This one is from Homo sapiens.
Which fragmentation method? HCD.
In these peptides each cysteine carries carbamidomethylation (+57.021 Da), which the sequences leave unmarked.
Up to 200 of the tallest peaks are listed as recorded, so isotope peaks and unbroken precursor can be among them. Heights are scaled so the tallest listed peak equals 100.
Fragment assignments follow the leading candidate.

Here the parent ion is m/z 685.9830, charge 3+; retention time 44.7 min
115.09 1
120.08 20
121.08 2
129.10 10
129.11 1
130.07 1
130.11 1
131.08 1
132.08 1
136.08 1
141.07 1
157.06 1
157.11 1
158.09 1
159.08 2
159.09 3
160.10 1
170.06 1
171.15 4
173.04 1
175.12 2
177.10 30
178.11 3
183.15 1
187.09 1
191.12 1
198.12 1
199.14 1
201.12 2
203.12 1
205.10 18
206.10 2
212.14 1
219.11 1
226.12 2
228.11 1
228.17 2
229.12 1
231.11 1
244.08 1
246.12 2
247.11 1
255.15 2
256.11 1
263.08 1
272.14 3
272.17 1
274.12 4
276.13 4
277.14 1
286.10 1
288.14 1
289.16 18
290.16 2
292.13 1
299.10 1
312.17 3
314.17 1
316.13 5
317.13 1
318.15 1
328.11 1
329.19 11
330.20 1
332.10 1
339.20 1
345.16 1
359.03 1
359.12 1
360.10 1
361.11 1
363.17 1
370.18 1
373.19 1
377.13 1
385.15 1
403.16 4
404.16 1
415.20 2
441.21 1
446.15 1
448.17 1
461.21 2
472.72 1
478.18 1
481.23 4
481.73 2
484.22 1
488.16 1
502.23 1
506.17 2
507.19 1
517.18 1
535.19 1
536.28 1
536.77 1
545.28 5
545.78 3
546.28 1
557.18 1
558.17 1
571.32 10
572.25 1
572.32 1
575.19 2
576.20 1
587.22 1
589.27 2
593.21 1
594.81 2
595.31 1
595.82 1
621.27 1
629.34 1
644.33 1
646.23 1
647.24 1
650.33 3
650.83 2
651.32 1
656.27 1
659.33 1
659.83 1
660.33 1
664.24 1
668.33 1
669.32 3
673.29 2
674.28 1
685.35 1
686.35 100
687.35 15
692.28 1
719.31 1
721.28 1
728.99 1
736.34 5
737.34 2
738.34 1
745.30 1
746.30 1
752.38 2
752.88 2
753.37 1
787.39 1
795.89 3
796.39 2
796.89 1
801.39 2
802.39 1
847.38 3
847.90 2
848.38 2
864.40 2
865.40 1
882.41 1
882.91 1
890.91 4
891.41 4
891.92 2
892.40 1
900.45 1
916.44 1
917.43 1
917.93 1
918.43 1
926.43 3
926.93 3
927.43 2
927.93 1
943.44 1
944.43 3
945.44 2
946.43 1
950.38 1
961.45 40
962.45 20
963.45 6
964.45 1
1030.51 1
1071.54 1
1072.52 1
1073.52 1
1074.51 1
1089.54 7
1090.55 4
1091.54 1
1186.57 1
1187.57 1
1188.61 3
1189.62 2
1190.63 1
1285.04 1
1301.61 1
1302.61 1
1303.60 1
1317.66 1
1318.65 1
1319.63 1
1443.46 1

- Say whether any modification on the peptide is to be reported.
  Modifications to report: none.

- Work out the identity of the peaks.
  175.12: y1 +R, 289.16: y2 +N, 461.21: y4 +GD, 589.27: y5 +Q, 736.34: y6 +F, 864.40: y7 +Q, 961.45: y8 +P, 481.23: y8^2, 1089.54: y9 +K, 545.28: y9^2, 1188.61: y10 +V, 594.81: y10^2, 1317.66: y11 +E, 659.33: y11^2, 752.38: y12^2 +W, 795.89: y13^2 +S, 219.11: b2 +FA, 157.11: y1-H2O, 158.09: y1-NH3, 272.14: y2-NH3, 572.25: y5-NH3, 719.31: y6-NH3, 943.44: y8-H2O, 944.43: y8-NH3, 472.72: y8-NH3^2, 1071.54: y9-H2O, 1072.52: y9-NH3, 650.33: y11-H2O^2, 946.43: y16-NH3^2, 288.14: b3-H2O, 535.19: b5-H2O, 191.12: a2, 131.08: internal-AS-CO, 141.07: internal-AS-H2O, 159.08: internal-AS, 198.12: internal-PQ-CO, 201.12: internal-EV-CO, 226.12: internal-PQ, 228.17: internal-VK, 229.12: internal-EV, 246.12: internal-SW-CO, 256.11: internal-SW-H2O, 274.12: internal-SW, 276.13: internal-QF, 316.13: internal-WE, 373.19: internal-PQF, 385.15: internal-SWE-H2O, 403.16: internal-SWE, 415.20: internal-WEV, 502.23: internal-SWEV, 673.29: internal-PQFQGD, 120.08: immonium F, 129.11: immonium R, 159.09: immonium W, 121.08: immonium F iso1, 160.10: immonium W iso1, 277.14: internal-QF iso1, 290.16: y2 iso1, 317.13: internal-WE iso1, 404.16: internal-SWE iso1, 481.73: y8^2 iso1, 545.78: y9^2 iso1, 546.28: y9^2 iso2, 595.31: y10^2 iso1, 595.82: y10^2 iso2, 650.83: y11-H2O^2 iso1, 659.83: y11^2 iso1, 660.33: y11^2 iso2, 737.34: y6 iso1, 738.34: y6 iso2, 752.88: y12^2 iso1, 753.37: y12^2 iso2, 796.39: y13^2 iso1, 796.89: y13^2 iso2, 865.40: y7 iso1, 945.44: y8-NH3 iso1, 962.45: y8 iso1, 963.45: y8 iso2, 964.45: y8 iso3, 1073.52: y9-NH3 iso1, 1090.55: y9 iso1, 1091.54: y9 iso2

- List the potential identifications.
  FASCSWEVKPQFQGDNR
Probability: 0.99